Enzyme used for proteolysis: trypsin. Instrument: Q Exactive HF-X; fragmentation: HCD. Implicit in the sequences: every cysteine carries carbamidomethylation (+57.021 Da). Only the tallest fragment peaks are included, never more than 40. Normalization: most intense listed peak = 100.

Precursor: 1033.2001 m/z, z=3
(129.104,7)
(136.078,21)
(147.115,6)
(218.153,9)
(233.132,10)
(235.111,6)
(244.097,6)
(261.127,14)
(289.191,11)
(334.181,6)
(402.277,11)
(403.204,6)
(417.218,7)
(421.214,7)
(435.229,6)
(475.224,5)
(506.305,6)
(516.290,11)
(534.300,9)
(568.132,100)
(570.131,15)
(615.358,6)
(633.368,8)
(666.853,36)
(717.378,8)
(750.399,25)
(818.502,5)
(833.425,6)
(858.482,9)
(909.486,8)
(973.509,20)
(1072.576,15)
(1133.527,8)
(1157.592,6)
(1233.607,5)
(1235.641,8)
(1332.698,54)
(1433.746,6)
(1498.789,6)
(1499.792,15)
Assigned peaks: {"y(1)-H2O": 129.10, "Imm-Y": 136.08, "y(1)": 147.12, "y(2)": 218.15, "internal-PY-CO": 233.13, "internal-EN": 244.10, "internal-PY": 261.13, "y(3)": 289.19, "b(3)": 334.18, "y(4)": 402.28, "b(4)-H2O": 417.22, "internal-GYTV": 421.21, "b(4)": 435.23, "internal-PVDY": 475.22, "a(5)": 506.31, "b(5)-H2O": 516.29, "b(5)": 534.30, "b(6)-H2O": 615.36, "b(6)": 633.37, "y(12)^2": 666.85, "y(13)^2": 717.38, "y(8)": 858.48, "y(9)": 973.51, "y(10)": 1072.58, "y(11)": 1235.64, "y(12)": 1332.70, "y(13)": 1433.75}
Candidates, best first:
- IGYTVVGKPVDYENETPYVDNDNILAAK | high
Calculated mass: 3096.5292 Da
Mass error: +15.9 ppm
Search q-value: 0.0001
Measured neutral mass: 3096.578 Da